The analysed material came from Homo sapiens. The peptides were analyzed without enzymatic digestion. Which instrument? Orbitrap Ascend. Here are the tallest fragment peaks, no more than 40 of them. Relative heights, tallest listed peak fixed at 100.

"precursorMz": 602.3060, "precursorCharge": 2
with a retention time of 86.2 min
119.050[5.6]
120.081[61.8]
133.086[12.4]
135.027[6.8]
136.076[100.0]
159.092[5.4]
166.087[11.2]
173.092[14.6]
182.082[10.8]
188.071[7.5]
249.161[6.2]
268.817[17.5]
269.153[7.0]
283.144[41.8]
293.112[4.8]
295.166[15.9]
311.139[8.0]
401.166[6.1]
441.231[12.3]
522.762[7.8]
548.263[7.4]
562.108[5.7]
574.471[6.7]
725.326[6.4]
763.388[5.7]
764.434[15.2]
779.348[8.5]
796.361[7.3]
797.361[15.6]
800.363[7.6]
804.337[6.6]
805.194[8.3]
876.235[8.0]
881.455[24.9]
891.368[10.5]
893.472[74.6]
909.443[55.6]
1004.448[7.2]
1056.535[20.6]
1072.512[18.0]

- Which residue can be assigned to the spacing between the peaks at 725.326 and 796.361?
  Here the gap is 71.035, a match for alanine (A) with its residue mass of 71.037.

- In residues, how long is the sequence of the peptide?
  It has 9 residues.

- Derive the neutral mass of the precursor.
  Applying (m/z − 1.00728) × 2 yields 1202.597 Da.

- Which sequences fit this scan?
  FYEERALYL - 99%

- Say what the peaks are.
  120.081 (F immonium), 136.076 (Y immonium), 283.144 (a2), 293.112 (int. YE), 295.166 (y2), 311.139 (b2), 725.326 (b5), 764.434 (y6), 796.361 (b6), 881.455 (a7), 893.472 (y7), 909.443 (b7), 1056.535 (y8), 1072.512 (b8)

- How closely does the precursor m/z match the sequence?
  Against the calculated m/z of 602.3059, the error is +0.2 ppm.

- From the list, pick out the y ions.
  y2, y6, y7 and y8.

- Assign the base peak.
  Assignment for m/z 136.076: Y immonium, i.e. the immonium ion of tyrosine.

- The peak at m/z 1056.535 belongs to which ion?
  m/z: 1056.535 | Ion: y8 | Description: the last 8 residues (YEERALYL), charge 1+